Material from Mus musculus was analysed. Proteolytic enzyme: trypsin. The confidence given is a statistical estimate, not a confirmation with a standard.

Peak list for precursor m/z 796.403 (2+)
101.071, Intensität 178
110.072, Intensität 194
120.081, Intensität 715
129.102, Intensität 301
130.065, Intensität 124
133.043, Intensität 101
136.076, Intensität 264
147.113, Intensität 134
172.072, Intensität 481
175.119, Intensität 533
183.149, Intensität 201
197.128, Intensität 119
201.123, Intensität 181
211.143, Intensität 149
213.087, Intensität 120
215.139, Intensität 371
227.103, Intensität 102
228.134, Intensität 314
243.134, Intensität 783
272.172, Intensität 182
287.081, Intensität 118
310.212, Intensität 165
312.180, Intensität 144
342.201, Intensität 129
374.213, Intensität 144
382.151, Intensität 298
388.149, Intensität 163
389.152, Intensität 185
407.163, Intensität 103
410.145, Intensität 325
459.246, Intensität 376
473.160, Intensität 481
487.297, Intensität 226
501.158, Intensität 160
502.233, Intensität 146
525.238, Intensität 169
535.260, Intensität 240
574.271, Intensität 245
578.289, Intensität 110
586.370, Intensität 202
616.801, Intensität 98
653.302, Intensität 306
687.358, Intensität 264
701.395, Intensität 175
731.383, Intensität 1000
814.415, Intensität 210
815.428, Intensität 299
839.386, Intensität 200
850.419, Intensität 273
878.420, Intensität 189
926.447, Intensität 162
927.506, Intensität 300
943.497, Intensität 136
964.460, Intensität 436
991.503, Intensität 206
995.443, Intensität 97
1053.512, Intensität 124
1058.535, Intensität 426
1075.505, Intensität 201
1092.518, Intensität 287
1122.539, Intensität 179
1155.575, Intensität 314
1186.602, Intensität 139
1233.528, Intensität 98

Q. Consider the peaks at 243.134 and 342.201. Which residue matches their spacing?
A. For a gap of 99.067, the match is valine (V), with residue mass 99.068.

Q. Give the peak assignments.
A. 175.119: y1 +R | 535.260: y4 +SWS | 731.383: y6 +PV | 878.420: y7 +M(ox) | 991.503: y8 +L | 1122.539: y9 +M | 243.134: b2 +LE | 342.201: b3 +V | 814.415: y7-CH4SO | 927.506: y8-CH4SO | 1186.602: y10-CH4SO | 616.801: y10-H2O++ | 215.139: a2 | 101.071: imm Q

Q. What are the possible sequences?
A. LEVQMLM(ox)PVSWSR (99%)